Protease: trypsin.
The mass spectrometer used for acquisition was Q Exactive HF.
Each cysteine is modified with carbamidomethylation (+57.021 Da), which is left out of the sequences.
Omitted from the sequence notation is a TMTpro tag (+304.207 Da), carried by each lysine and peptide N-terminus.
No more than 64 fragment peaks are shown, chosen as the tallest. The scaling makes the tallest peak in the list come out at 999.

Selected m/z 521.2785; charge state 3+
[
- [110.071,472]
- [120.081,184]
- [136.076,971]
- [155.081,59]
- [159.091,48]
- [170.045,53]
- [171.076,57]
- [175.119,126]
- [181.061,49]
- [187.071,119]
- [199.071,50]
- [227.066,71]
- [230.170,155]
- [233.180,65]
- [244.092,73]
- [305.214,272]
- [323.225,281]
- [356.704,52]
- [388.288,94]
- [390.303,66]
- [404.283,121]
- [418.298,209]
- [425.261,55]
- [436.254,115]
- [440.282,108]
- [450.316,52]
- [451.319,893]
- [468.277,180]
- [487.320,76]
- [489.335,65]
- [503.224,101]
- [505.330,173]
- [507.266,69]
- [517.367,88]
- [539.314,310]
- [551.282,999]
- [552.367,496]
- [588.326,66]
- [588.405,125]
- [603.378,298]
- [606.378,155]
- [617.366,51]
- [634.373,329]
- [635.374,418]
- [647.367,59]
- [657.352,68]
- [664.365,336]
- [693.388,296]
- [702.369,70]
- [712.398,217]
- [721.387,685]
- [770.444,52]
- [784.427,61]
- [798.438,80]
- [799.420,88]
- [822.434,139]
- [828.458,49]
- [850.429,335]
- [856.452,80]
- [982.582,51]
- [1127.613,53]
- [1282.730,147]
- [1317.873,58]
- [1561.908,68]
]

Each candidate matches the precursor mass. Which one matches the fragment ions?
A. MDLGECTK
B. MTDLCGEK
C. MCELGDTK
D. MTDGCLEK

A: MDLGECTK.

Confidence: very strong
Ion assignments: 305.214: tag ion, 356.704: y3^2, 436.254: b1, 451.319: y1, 551.282: b2, 552.367: y2, 664.365: b3, 693.388: a4, 712.398: y3, 721.387: b4, 822.434: a5, 850.429: b5